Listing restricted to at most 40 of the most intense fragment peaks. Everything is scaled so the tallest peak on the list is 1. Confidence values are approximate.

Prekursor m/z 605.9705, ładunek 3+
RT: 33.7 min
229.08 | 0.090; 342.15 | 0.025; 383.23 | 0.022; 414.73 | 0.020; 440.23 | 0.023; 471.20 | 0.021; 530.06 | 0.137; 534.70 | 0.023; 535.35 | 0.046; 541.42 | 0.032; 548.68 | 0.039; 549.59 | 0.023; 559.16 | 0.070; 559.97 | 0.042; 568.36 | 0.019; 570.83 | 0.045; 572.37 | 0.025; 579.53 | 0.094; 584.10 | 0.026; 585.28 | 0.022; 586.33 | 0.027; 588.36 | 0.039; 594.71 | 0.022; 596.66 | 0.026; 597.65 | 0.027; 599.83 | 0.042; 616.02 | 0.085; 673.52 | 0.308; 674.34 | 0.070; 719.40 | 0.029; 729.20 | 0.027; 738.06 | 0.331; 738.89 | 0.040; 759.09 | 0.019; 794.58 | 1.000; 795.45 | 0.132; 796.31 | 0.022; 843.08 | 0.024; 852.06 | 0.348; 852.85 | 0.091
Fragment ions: {"414.73": "y7^2", "616.02": "y10^2 +IC(cam)E", "673.52": "y11^2 +D", "738.06": "y12^2 +E", "794.58": "y13^2 +L", "530.06": "y13^3", "852.06": "y14^2 +D", "229.08": "b2 +ID", "342.15": "b3 +L", "471.20": "b4 +E", "586.33": "b5 +D"}
Top candidate: IDLEDIC(cam)EFHAVLNK [99%]
Elemental formula: C80H126N20O26S; Monoisotopic mass: 1814.8873 Da; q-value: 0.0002; Observed mass: 1814.890 Da; Stretches of unproven order: I6-E8, F9-K15

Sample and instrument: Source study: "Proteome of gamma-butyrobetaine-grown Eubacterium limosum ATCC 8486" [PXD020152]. The specimen is from Eubacterium limosum. Sample details: strain: ATCC 8486; genome: CP019962.1; material: cells; treatment: gamma-butyrobetaine as growth substrate; dose: 50 mM; medium: defined anaerobic low salt medium. The protease here was trypsin. Instrument for these spectra: Orbitrap Fusion. MS2 resolution: low (0.5 m/z tolerance).